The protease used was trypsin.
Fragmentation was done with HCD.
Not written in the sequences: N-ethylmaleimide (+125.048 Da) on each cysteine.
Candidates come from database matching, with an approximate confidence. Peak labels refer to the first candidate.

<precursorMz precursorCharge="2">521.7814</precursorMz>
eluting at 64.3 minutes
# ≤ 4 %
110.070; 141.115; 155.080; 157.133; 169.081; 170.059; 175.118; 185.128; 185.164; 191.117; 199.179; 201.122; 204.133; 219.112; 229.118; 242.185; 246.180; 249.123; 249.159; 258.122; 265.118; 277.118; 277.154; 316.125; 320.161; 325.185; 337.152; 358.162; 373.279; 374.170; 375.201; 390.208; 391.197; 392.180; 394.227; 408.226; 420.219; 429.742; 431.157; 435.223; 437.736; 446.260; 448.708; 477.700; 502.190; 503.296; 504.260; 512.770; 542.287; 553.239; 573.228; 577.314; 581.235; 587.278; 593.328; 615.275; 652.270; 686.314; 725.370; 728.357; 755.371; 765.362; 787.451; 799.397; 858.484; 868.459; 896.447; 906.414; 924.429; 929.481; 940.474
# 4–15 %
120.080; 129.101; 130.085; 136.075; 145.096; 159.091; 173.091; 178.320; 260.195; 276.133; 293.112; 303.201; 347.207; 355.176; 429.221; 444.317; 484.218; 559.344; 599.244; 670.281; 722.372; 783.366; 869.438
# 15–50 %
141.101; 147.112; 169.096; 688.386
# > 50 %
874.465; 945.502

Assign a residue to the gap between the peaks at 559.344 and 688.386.
The gap equals 129.042 and corresponds to glutamate (E), which has a residue mass of 129.043.

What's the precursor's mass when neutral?
1041.548 Da [(m/z − 1.00728) × 2].

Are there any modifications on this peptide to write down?
No.

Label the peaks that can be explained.
ion	m/z
y1 +K	147.11
y2 +L	260.20
y3 +L	373.28
y4 +A	444.32
y5 +D	559.34
y6 +E	688.39
y7 +W	874.47
y7^2	437.74
y8 +A	945.50
b2 +PA	169.10
b3 +W	355.18
b4 +E	484.22
b5 +D	599.24
b6 +A	670.28
b7 +L	783.37
b8 +L	896.45
y1-18	129.10
y1-17	130.09
y2-18	242.19
y7-17^2	429.22
b5-18	581.24
b6-18	652.27
b7-18	765.36
a2	141.10
a7	755.37
a8	868.46
int AL-28	157.13
int AL	185.13
int AW	258.12
int WED	431.16
int AWED	502.19
W immonium	159.09

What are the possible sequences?
- PAWEDALLK (firm)

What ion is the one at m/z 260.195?
m/z 260.195 is identified as y2, representing the last 2 residues (LK), charge 1+.